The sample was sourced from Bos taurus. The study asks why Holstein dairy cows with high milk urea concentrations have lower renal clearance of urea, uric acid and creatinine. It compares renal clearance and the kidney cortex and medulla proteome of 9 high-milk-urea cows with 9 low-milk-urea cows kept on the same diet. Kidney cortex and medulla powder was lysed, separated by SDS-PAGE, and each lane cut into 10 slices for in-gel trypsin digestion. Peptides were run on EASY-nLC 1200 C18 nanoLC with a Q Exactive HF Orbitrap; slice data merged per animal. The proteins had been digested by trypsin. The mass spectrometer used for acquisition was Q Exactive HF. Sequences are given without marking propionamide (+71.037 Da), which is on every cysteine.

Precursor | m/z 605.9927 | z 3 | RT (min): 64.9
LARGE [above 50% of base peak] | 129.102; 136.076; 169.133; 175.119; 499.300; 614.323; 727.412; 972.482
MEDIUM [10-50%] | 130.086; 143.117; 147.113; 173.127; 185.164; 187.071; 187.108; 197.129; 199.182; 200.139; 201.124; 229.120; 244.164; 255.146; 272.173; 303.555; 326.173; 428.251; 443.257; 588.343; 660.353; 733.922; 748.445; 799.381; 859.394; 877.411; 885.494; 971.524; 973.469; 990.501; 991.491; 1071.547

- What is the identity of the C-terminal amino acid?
  Arginine, written R.

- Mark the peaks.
  136.076,imm. Y
175.119,y1
187.071,b2
201.124,internal-LD-CO
229.120,internal-LD
255.146,y2-NH3
272.173,y2
499.300,y4
614.323,y5
727.412,y6
733.922,y12^2
859.394,b7-H2O
877.411,b7
972.482,b8-H2O
973.469,b8-NH3
990.501,b8
1071.547,b9-H2O

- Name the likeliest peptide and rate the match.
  {"EGYLREELVLDNIPR": "99%"}

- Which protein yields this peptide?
  WASH complex subunit 5 (WASHC5, A0A3Q1MD22), residues 347 to 361.

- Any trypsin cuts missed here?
  Yes, 1: after R5.